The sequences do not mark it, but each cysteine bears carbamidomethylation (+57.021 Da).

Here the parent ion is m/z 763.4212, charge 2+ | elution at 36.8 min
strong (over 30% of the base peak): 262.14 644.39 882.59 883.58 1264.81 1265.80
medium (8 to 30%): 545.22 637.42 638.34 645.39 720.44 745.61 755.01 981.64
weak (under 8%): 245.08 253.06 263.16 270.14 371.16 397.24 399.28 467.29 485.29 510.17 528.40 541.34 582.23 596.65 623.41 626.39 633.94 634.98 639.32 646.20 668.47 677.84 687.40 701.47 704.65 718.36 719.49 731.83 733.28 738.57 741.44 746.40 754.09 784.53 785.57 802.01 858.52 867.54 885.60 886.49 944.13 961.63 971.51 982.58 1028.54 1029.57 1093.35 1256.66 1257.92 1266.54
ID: LREVGLVDVPADSR
Confidence: 99%
Close rivals: none
Modifications: none
Error: +1.2 ppm
Bonds covered: 8 of 13
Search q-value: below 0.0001
Source protein: DNA-directed RNA polymerase subunit beta (rpoB, U1GE03)
Location: 944-957
Protein's organism: Cutibacterium granulosum
Precursor neutral mass: 1524.828 Da
Residues the ladder does not order: L1-R2, V7-D8, P10-D12, S13-R14
Assigned peaks: 262.14: y2 +SR, 545.22: y5 +PAD, 644.39: y6 +V, 858.52: y8 +VD, 971.51: y9 +L, 1028.54: y10 +G, 1256.66: y12 +EV, 270.14: b2 +LR, 399.28: b3 +E, 668.47: b6 +VGL, 882.59: b8 +VD, 981.64: b9 +V, 1264.81: b12 +PAD, 245.08: y2-NH3, 626.39: y6-H2O, 741.44: y7-H2O, 645.39: y6 isotope, 883.58: b8 isotope, 982.58: b9 isotope, 1265.80: b12 isotope

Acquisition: Taxonomy: Cutibacterium granulosum DSM 20700. The protease here was trypsin. Spectra were recorded on Orbitrap Fusion Lumos using CID fragmentation. Fragments were measured at unit resolution, so match them within 0.5 m/z.